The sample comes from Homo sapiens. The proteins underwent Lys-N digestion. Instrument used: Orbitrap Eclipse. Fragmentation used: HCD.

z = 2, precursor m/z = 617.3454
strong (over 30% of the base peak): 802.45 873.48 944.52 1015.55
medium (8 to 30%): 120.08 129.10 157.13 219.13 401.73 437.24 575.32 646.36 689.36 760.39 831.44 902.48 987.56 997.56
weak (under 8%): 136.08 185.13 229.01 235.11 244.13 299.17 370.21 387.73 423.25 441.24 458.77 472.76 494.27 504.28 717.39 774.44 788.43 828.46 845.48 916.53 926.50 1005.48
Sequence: KDFLAGGIAAAIS
Conf.: 99%
Alternative assignments: nothing close
PTMs: none; Formula: C56H92N14O17; Calculated monoisotopic mass: 1232.6765 Da; Cleavages seen: 8 of 12; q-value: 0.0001; Species: Homo sapiens; Stretches of unproven order: K1-D2, F3-L4, I12-S13
Fragment matches: 120.08: immonium F; 157.13: int(LA-CO); 185.13: int(LA); 219.13: y2; 244.13: b2; 299.17: int(LAGG); 401.73: b8 2+; 437.24: b9 2+; 472.76: b10 2+; 504.28: b4; 575.32: b5; 689.36: b7; 802.45: b8; 845.48: a9; 873.48: b9; 916.53: a10; 926.50: b10-H2O; 944.52: b10; 987.56: a11; 1015.55: b11